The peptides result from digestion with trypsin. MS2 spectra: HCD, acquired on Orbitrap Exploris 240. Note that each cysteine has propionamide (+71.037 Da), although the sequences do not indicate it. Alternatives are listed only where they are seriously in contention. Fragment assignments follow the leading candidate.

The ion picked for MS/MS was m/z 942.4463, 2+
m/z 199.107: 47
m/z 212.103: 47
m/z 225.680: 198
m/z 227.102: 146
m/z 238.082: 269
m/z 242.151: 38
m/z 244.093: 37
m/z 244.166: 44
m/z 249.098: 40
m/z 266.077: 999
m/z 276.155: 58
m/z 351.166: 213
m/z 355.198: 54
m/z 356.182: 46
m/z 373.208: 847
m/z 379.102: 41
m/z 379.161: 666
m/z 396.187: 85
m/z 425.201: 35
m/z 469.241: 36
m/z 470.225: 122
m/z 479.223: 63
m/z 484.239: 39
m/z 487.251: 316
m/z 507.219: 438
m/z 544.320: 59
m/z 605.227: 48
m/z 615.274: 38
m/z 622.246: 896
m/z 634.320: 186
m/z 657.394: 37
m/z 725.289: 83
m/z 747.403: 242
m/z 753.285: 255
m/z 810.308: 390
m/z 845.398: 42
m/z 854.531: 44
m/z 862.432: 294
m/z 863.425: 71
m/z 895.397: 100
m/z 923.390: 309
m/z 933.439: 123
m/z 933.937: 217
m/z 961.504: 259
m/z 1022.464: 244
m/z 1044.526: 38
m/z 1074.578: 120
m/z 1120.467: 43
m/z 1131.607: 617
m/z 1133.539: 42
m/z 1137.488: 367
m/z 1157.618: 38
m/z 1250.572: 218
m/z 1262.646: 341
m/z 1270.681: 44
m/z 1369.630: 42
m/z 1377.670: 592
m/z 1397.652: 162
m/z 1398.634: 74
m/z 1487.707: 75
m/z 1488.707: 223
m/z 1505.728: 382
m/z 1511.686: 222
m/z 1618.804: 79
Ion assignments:
  276.155 y2
  373.208 y3
  487.251 y4
  634.320 y5
  747.403 y6
  862.432 y7
  961.504 y8
  1074.578 y9
  1131.607 y10
  1262.646 y11
  1377.670 y12
  1488.707 y13
  396.187 b3
  507.219 b4
  622.246 b5
  753.285 b6
  810.308 b7
  923.390 b8
  1022.464 b9
  1137.488 b10
  1250.572 b11
  1397.652 b12
  1511.686 b13
  355.198 y3-H2O
  356.182 y3-NH3
  469.241 y4-H2O
  470.225 y4-NH3
  845.398 y7-NH3
  1120.467 b10-NH3
  479.223 a4
  725.289 a6
  895.397 a8
  933.439 precursor-H2O++
  933.937 precursor-NH3++
  199.107 PE-CO internal
  212.103 NP internal
  227.102 PE internal
Sequences that fit:
  EH(ox)LQ(-nh3)DMGLVDLFNPEK: 75%
  something else: 25%
Neutral mass: 1882.878 Da